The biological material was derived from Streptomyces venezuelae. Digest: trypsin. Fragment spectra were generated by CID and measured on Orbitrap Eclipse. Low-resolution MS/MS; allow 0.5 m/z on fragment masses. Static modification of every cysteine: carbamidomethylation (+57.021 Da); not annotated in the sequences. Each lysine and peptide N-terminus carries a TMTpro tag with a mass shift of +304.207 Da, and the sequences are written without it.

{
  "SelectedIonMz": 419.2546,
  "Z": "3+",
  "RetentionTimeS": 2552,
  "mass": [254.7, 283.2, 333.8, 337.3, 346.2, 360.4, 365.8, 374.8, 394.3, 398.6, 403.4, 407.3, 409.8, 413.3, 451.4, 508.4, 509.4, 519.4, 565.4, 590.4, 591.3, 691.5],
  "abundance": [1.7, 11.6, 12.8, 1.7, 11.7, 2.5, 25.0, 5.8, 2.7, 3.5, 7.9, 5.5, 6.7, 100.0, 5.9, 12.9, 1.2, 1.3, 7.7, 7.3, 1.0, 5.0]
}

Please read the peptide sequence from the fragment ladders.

The uncharged mass of the precursor at m/z 419.2546 (3+) is 1254.742 Da.

y series, reading in from the C-terminus, initial value water plus a proton (19.018):
y1 451.4: +432.4 = K(+304.21)
y2 508.4: +57.0 = G
y3 565.4: +57.0 = G
Taking the last y ion from MH+ leaves 690.3 = a gap (residues unknown)

With a proton (1.007) as the starting point, the b ladder from the N-terminus reads:
b2 519.4: +518.4 = a gap that may be D + V, or L/I + T, after taking off the terminal +304.21 (this step gives no order)
b3 590.4: +71.0 = A
b4 691.5: +101.1 = T
MH+ - H2O - last b ion: 546.2 = a gap that may be K(+304.21) + N (this step gives no order)

Partial sequence: <gap 518.4>ATGGK.

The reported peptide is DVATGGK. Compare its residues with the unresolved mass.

- (+304.21)-DV: calculated 518.303, observed 518.4
The peptide's calculated mass is 1254.743 Da.

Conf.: 99%
Peak annotations:
y3(2+): 283.2
y4(2+): 333.8
b4(2+): 346.2
y5-H2O(2+): 360.4
b5-H2O(2+): 365.8
b5(2+): 374.8
b6-H2O(2+): 394.3
b6(2+): 403.4
y6-H2O(2+): 409.8
precursor-H2O(3+): 413.3
y1: 451.4
y2: 508.4
y2 13C: 509.4
b2: 519.4
y3: 565.4
b3: 590.4
b3 13C: 591.3
b4: 691.5